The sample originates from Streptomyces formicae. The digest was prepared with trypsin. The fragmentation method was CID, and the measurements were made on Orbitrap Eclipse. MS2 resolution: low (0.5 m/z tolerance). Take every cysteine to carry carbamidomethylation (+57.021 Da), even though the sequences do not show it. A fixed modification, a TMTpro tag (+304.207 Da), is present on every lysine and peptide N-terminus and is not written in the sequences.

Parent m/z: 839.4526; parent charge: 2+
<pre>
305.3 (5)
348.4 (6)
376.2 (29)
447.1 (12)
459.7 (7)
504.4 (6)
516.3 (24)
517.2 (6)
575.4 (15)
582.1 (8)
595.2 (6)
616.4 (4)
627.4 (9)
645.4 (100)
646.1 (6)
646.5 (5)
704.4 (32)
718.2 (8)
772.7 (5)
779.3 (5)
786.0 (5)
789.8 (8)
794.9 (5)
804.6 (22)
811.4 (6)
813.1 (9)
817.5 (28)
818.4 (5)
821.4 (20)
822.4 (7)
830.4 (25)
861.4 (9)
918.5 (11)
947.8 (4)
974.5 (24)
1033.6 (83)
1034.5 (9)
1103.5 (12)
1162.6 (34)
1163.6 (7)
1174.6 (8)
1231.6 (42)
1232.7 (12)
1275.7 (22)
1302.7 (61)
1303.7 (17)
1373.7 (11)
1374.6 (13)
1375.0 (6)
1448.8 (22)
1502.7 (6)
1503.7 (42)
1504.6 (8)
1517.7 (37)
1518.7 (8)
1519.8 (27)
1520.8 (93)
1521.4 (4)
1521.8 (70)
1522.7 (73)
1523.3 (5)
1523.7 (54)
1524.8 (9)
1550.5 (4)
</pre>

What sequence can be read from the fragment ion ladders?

The precursor ion (m/z 839.4526, charge 2+) has a neutral mass of 1676.891 Da.

Stepping through the y ions from the C-terminus, beginning from water plus a proton (19.018):
y 516.3: +497.3 = a stretch that the mass alone does not identify
y 645.4: +129.1 = E
y 861.4: +216.0 = possibly D + T, or E + S (order not shown)
y 974.5: +113.1 = L/I
y 1103.5: +129.0 = E
y 1174.6: +71.1 = A
y 1231.6: +57.0 = G
y 1302.7: +71.1 = A
MH+ minus the last y ion: 375.2 = A with the terminal +304.21

b series, N-terminal end first, starting from the mass of a proton (1.007):
b1 376.2: +375.2 = A with the terminal +304.21
b 504.4: +128.2 = possibly Q, or A + G (order not shown)
b 575.4: +71.0 = A
b 704.4: +129.0 = E
b 817.5: +113.1 = L/I
b 918.5: +101.0 = T
b 1033.6: +115.1 = D
b 1162.6: +129.0 = E
b 1275.7: +113.1 = L/I
b 1374.6: +98.9 = V
b 1503.7: +129.1 = E
The last b ion falls 156.2 short of MH+ minus water, which corresponds to R

The assignment is AAGAELTDELVER, and calculation gives its mass as 1676.891 Da. Note that the steps do not separate L from I.

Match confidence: 99%
Marked peaks:
y4	516.3
y5	645.4
y7	861.4
y8	974.5
y9	1103.5
y10	1174.6
y11	1231.6
y11(2+)	616.4
y12	1302.7
b1	376.2
b3	504.4
b4	575.4
b5	704.4
b6	817.5
b7	918.5
b8	1033.6
b9	1162.6
b10	1275.7
b11	1374.6
b12	1503.7
y5-H2O	627.4
a1	348.4
parent-H2O(2+)	830.4
y4+i	517.2
b6+i	818.4
b8+i	1034.5
b9+i	1163.6
y11+i	1232.7
y12+i	1303.7
b12+i	1504.6